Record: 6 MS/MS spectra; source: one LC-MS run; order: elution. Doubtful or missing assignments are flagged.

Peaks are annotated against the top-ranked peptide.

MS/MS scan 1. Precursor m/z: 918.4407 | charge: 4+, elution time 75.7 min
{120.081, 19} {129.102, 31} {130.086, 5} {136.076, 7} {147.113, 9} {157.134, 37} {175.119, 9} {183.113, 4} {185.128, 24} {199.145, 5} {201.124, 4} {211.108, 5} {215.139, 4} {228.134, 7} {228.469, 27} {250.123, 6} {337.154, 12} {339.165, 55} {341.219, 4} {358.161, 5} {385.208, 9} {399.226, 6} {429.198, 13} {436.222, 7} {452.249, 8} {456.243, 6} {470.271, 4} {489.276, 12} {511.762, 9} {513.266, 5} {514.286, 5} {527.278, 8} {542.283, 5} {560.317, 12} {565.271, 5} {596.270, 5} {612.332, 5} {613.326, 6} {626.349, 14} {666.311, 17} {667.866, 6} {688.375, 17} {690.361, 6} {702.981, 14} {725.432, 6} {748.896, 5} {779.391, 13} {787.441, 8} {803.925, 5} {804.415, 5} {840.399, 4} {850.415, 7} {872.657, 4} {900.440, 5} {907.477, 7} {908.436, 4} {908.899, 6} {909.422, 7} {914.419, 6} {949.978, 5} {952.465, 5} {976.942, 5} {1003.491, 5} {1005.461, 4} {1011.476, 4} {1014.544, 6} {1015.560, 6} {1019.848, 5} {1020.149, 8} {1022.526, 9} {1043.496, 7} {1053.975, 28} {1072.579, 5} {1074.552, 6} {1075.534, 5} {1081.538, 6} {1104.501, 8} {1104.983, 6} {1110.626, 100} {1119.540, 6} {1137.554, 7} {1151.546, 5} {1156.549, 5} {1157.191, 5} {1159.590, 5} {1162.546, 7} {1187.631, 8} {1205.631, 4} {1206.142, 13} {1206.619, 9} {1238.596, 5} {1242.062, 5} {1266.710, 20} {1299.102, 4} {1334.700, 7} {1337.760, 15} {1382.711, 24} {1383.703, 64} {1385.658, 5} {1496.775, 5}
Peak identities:
147.113  y1 +K
250.123  y2 +C
337.154  y3 +S
436.222  y4 +V
565.271  y5 +E
666.311  y6 +T
779.391  y7 +I
907.477  y8 +K
1022.526  y9 +D
511.762  y9 2+
1137.554  y10 +D
1238.596  y11 +T
976.942  y17 2+
1005.461  y18 2+ +G
1053.975  y19 2+ +P
702.981  y19 3+
1104.501  y20 2+ +T
1242.062  y22 2+ +FQ
1043.496  y28 3+
1119.540  y30 3+ +DL
1162.546  y31 3+ +E
185.128  b2 +AL
429.198  b4 +ED
542.283  b5 +L
613.326  b6 +A
1074.552  b10
1187.631  b11 +L
1334.700  b12 +F
667.866  b12 2+
129.102  y1-H2O
130.086  y1-NH3
157.134  a2
514.286  a5
358.161  internal LED
120.081  immonium F
Leading candidate: ALEDLAGFKELFQTPGHTEESMTDDKITEVSCK isolated at M+1
Confidence: very strong

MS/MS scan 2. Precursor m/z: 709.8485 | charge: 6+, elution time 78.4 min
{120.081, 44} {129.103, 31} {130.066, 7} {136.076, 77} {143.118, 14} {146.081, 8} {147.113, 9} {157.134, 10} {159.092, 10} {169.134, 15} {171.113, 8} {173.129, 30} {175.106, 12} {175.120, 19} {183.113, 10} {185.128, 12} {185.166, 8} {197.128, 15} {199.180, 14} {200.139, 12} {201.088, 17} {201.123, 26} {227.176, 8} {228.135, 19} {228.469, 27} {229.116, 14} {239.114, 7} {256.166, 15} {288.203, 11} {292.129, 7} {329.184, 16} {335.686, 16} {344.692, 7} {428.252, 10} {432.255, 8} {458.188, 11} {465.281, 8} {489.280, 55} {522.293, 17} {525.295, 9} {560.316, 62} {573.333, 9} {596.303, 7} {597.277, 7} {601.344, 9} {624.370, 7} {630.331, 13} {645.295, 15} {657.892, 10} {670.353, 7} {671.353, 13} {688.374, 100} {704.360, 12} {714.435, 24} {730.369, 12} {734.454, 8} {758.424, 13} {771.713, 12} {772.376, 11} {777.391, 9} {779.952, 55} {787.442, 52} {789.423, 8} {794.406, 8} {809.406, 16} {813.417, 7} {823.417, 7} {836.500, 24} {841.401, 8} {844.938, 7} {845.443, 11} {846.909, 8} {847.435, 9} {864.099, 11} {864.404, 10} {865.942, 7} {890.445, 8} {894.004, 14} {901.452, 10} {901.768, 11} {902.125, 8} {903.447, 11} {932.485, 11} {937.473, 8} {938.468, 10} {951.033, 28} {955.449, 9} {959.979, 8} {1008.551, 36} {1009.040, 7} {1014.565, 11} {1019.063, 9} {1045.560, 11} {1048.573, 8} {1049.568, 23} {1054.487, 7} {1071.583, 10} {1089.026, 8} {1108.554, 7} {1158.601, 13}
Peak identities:
175.120  y1 +R
522.293  y8 2+
1158.601  y9 +D
630.331  y10 2+ +T
730.369  y12 2+ +AE
794.406  y13 2+ +K
844.938  y14 2+ +T
771.713  y19 3+
809.406  y20 3+ +L
901.452  y22 3+ +LY
201.123  b2 +TV
329.184  b3 +Q
428.252  b4 +V
525.295  b5 +P
624.370  b6 +V
787.442  b7 +Y
183.113  b2-H2O
173.129  a2
120.081  immonium F
136.076  immonium Y
159.092  immonium W
845.443  y14 2+ isotope
Leading candidate: TVQVPVYSEQEYQLYLHDDAWTKAETDHLFDLSRR isolated at M+1
Confidence: moderate

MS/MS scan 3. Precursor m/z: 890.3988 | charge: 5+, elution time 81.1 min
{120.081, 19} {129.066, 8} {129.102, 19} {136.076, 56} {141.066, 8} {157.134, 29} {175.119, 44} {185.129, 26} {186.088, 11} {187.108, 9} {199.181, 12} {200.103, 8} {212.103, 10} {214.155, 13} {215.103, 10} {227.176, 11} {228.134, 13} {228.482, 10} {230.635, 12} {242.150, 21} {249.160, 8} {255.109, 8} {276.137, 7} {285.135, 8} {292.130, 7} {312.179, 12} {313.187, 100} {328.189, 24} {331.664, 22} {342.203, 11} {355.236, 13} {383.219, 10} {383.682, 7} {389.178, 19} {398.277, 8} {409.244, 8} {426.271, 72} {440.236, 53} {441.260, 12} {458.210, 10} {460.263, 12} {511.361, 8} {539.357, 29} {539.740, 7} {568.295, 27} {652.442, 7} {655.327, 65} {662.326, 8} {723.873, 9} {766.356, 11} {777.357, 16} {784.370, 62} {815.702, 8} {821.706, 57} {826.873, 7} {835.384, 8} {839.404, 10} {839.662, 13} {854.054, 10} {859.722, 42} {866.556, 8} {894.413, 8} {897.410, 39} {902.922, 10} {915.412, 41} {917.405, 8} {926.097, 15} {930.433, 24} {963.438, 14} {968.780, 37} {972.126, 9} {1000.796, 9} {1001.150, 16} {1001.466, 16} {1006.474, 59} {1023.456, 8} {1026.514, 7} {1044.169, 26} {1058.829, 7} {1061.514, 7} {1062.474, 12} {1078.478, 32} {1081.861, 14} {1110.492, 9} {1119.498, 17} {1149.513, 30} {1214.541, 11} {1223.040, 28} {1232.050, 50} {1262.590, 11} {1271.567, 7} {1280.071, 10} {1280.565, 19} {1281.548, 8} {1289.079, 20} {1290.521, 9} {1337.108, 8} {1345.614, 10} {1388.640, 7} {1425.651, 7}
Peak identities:
175.119  y1 +R
312.179  y2 +H
383.219  y3 +A
440.236  y4 +G
568.295  y5 +Q
655.327  y6 +S
784.370  y7 +E
915.412  y8 +M
458.210  y8 2+
1078.478  y9 +Y
539.740  y9 2+
1149.513  y10 +A
1262.590  y11 +I
1425.651  y12 +Y
1388.640  y23 2+
926.097  y23 3+
186.088  b2 +AN
276.137  y5-NH3 2+
766.356  y7-H2O
383.682  y7-H2O 2+
897.410  y8-H2O
120.081  immonium F
136.076  immonium Y
Leading candidate: ANCAQNPNCN(deam)IMIFHPTKEEFNDFDKYIAYMESQGAHR
Confidence: very weak
Could also be: ANCAQN(deam)PNCNIMIFHPTKEEFNDFDKYIAYMESQGAHR (very weak); ANCAQNPN(deam)CNIMIFHPTKEEFNDFDKYIAYMESQGAHR (very weak); ANCAQNPNCNIMIFHPTKEEFN(deam)DFDKYIAYMESQGAHR (very weak)

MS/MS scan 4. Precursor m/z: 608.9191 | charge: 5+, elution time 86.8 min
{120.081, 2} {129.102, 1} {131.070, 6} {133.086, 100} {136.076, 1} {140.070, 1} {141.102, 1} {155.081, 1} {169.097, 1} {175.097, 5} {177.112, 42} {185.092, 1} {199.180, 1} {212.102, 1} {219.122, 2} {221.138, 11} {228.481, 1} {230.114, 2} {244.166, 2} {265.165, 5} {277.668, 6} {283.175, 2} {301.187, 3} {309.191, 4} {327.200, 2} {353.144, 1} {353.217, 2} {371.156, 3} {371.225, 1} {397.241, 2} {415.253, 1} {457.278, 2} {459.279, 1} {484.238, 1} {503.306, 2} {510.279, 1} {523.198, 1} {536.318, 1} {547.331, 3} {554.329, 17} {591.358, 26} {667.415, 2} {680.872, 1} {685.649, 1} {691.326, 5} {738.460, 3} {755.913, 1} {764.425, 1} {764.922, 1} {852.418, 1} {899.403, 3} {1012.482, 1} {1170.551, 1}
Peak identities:
244.166  y2 +PK
301.187  y3 +G
457.278  y5 +GV
554.329  y6 +P
277.668  y6 2+
667.415  y7 +L
738.460  y8 +A
680.872  y14 2+
764.922  y16 2+ +PA
230.114  b2 +QT
129.102  y1-H2O
283.175  y3-H2O
755.913  y16-H2O 2+
212.102  b2-H2O
371.156  b4-NH3
484.238  b5-NH3
691.326  b13-H2O 2+
136.076  immonium Y
Leading candidate: QTSAILQQHYGGDIPASVAELVALPGVGPK with an aluminium ion in place of three protons (+23.958 Da) (unlocalised)
Confidence: weak

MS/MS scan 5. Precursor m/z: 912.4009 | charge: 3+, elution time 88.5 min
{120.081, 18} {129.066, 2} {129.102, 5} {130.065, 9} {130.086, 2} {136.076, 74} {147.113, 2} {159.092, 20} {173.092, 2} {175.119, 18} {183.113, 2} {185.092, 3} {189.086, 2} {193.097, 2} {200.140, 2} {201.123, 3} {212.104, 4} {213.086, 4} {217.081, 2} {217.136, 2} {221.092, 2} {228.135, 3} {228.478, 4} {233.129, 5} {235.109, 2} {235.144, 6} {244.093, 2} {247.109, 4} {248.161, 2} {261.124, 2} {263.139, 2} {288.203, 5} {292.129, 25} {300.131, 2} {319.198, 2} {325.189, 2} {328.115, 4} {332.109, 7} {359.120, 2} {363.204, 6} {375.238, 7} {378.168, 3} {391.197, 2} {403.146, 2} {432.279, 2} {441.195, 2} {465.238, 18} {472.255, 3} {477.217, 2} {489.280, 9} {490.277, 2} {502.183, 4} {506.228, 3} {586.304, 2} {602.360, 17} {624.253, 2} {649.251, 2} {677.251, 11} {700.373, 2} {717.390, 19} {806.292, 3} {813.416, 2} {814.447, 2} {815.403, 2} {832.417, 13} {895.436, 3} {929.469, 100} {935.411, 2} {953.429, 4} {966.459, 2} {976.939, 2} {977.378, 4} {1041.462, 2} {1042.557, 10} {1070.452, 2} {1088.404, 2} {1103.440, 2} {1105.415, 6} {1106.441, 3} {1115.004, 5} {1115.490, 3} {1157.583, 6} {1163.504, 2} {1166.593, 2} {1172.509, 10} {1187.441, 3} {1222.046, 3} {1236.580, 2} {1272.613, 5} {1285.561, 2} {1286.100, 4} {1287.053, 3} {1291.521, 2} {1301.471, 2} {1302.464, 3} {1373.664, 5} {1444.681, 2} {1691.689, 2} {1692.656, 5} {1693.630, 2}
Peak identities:
175.119  y1 +R
288.203  y2 +I
375.238  y3 +S
489.280  y4 +N
602.360  y5 +L
717.390  y6 +D
832.417  y7 +D
929.469  y8 +P
465.238  y8 2+
1042.557  y9 +I
1157.583  y10 +D
1272.613  y11 +D
1373.664  y12 +T
1444.681  y13 +A
1115.490  y19 2+
129.066  b2 +AG
292.129  b3 +Y
391.197  b4 +V
506.228  b5 +D
806.292  b7 +FE(al)
977.378  b9 +NG
1105.415  b10 +Q
1291.521  b11 +W
1693.630  b15
472.255  y4-NH3
700.373  y6-NH3
815.403  y7-NH3
1088.404  b10-NH3
363.204  a4
173.092  internal AT
183.113  internal SI-H2O
185.092  internal PD-CO
189.086  internal TD-CO
193.097  internal GY-CO
200.140  internal LN-CO
201.123  internal SI
213.086  internal PD
217.081  internal TD
221.092  internal GY
228.135  internal LN
235.144  internal YV-CO
263.139  internal YV
300.131  internal NGQ
328.115  internal PDD
332.109  internal TDD
378.168  internal YVD
403.146  internal ATDD
120.081  immonium F
136.076  immonium Y
159.092  immonium W
Leading candidate: AGYVDFENGQWATDDIPDDLNSIR with an aluminium ion in place of three protons (+23.958 Da); the site is not settled
Confidence: strong

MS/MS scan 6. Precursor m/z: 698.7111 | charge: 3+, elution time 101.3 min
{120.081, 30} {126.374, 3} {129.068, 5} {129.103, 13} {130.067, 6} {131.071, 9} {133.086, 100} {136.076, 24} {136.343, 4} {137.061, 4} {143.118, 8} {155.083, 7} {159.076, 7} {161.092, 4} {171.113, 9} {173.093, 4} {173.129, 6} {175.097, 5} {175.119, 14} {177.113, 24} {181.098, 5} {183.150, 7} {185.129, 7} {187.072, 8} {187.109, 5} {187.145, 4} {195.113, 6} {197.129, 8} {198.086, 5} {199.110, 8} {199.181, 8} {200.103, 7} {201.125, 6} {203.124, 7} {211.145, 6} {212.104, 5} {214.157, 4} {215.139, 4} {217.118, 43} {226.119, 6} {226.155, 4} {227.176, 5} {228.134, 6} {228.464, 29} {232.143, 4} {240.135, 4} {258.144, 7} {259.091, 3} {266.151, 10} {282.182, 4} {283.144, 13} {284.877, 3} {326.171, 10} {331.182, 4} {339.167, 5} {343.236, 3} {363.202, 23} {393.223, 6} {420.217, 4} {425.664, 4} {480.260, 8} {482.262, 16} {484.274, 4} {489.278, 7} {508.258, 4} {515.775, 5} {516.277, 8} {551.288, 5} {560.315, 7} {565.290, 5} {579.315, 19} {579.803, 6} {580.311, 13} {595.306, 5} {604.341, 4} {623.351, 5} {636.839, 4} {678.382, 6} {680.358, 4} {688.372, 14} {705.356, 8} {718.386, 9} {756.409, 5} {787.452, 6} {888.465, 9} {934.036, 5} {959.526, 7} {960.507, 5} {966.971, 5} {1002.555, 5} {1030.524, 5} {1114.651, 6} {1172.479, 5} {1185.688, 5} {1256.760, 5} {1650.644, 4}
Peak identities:
217.118  y2 +PT
482.262  y5 +PPA
579.315  y6 +P
680.358  y7 +T
185.129  b2 +AL
516.277  b5 +AM(ox)L
888.465  b9
1030.524  b11 +AA
199.110  y2-H2O
Leading candidate: ALAM(ox)LMLGAAAAGALATPPPAPT isolated at M+1
Confidence: moderate
Could also be: ALAMLM(ox)LGAAAAGALATPPPAPT isolated at M+1 (very weak)
Localization is not certain.

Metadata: The sample was prepared from Homo sapiens. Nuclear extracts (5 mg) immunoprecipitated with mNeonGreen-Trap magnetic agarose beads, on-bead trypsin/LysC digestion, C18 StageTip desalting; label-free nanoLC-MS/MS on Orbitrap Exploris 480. Proteolysis was carried out with trypsin. For these measurements the instrument was Orbitrap Exploris 480 and fragmentation was done by HCD.